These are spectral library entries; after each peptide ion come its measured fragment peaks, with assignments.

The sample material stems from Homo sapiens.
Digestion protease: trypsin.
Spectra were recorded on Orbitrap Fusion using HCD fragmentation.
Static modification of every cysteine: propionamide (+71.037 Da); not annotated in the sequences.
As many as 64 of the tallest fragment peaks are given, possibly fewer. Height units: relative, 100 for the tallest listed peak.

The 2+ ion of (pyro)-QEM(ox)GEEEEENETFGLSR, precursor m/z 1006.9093
148.275 : 4
157.098 : 16
175.119 : 17 y1
185.093 : 15
205.498 : 4
217.930 : 4
240.593 : 5
241.083 : 9 b2
248.117 : 5
255.590 : 5
259.093 : 14 int EE
262.153 : 40 y2
264.134 : 6
277.086 : 7 int EM(ox)
281.074 : 5
282.148 : 8
296.125 : 6
299.173 : 5
316.117 : 5 int GEE
324.121 : 10 b3-CH4SO
327.129 : 6
334.108 : 17 int EM(ox)G
351.168 : 9
353.991 : 6
363.204 : 6
370.108 : 8 b3-H2O
375.232 : 6 y3
388.118 : 100 b3
432.260 : 49 y4
433.257 : 9
445.141 : 42 b4
450.241 : 7
482.195 : 7
510.185 : 17 b5-CH4SO
528.181 : 6
537.443 : 7
556.174 : 12 b5-H2O
574.182 : 28 b5
579.328 : 33 y5
639.223 : 8
680.382 : 33 y6
680.482 : 7
703.225 : 14 b6
809.421 : 15 y7
811.440 : 9
829.448 : 9
917.715 : 7
923.465 : 28 y8
1052.496 : 27 y9
1168.555 : 16
1181.546 : 27 y10
1185.575 : 89
1310.589 : 34 y11
1332.651 : 16
1422.619 : 8 y12-NH3
1439.627 : 34 y12
1546.781 : 16
1913.423 : 8
Confidence: confident

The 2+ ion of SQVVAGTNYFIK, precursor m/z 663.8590
92.008 : 9
93.909 : 5
99.619 : 4
101.711 : 5
105.067 : 24
107.260 : 5
120.081 : 9 imm(F)
129.103 : 6 y1-H2O
136.075 : 6 imm(Y)
147.113 : 5 y1
163.337 : 5
181.061 : 14
182.163 : 5
199.071 : 7 b2-NH3
216.099 : 100 b2
260.198 : 6 y2
315.168 : 21 b3
416.658 : 5
437.550 : 5
477.817 : 6
842.446 : 10 y7
913.477 : 15 y8
914.491 : 7
920.509 : 6
1012.544 : 19 y9
Confidence: confident

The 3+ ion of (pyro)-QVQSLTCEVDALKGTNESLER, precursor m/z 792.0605
170.093 : 4
171.077 : 11
173.129 : 5 int SL-CO
175.120 : 20 y1
181.061 : 6
183.113 : 36 a2
188.104 : 6 int QS-CO
198.088 : 27 int QS-H2O
199.072 : 9
201.124 : 5 int SL
211.108 : 23 b2
215.140 : 6 int LT
216.100 : 6 int QS
228.135 : 9 int VQ
248.108 : 7 int TC-CO
266.151 : 5
276.102 : 16 int TC
284.162 : 4 int SLT-H2O
286.141 : 5 int VDA
300.121 : 14
302.173 : 5 int SLT
304.096 : 15 int CE
311.173 : 6 a3
339.129 : 4
339.168 : 61 b3
380.193 : 4
398.206 : 7 a4
403.165 : 8 int CEV
405.145 : 10 int TCE
408.189 : 100 b4-H2O
413.205 : 5
426.200 : 28 b4
493.278 : 5
504.214 : 6 int TCEV
504.281 : 13 y4
518.192 : 5 int CEVD
521.271 : 11 b5-H2O
589.229 : 4
601.228 : 4
619.242 : 5
622.321 : 4 b6-H2O
640.333 : 9 b6
690.273 : 5
716.878 : 4
747.369 : 11 y6
780.896 : 4 y14++
785.349 : 4
803.359 : 4
848.417 : 9 y7
867.919 : 8 y15++
905.434 : 87 y8
918.452 : 15 y16++
918.945 : 19 y16++ M+1
974.991 : 5 y17++
975.478 : 4
1018.506 : 8 y18++
1033.530 : 42 y9
1035.550 : 5
1146.609 : 15 y10
1217.658 : 21 y11
1219.639 : 5
1332.675 : 23 y12
1431.749 : 10 y13
1560.790 : 8 y14
Confidence: confident

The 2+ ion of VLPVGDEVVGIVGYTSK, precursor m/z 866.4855
129.103 : 29 y1-H2O
130.050 : 9
130.087 : 24 y1-NH3
136.076 : 12 imm(Y)
147.113 : 41 y1
169.134 : 100 int PV-CO
185.166 : 33 a2
197.129 : 52 int PV
213.160 : 23 b2
234.146 : 13 y2
241.083 : 29
254.150 : 13 int PVG
259.093 : 11
260.198 : 26
310.213 : 9 b3
329.146 : 7
335.194 : 27 y3
369.177 : 44 int PVGD
370.246 : 8
371.228 : 19
372.180 : 16
388.257 : 10
401.168 : 13 int VGDE
470.225 : 8
487.206 : 8
498.214 : 29
555.279 : 51 y5
569.295 : 10
588.336 : 8
597.290 : 31 int PVGDEV
622.349 : 20
654.347 : 46 y6
696.358 : 17
736.399 : 9
760.405 : 64 y15++
767.418 : 9
824.453 : 83 y8
856.447 : 16
856.936 : 18
884.453 : 8
885.449 : 12
923.521 : 60 y9
965.526 : 11 b10
971.477 : 7
1022.581 : 25 y10
1141.560 : 12
1142.555 : 21
1151.640 : 15 y11
1185.599 : 7
1212.589 : 11
1213.583 : 16
1266.663 : 11 y12
1314.639 : 10
1323.686 : 77 y13
1341.648 : 17
1342.637 : 44
1359.711 : 9
1422.738 : 21 y14
1423.760 : 10
1442.718 : 9
1470.697 : 32
1519.816 : 19 y15
1555.781 : 11
1583.785 : 13
Confidence: confident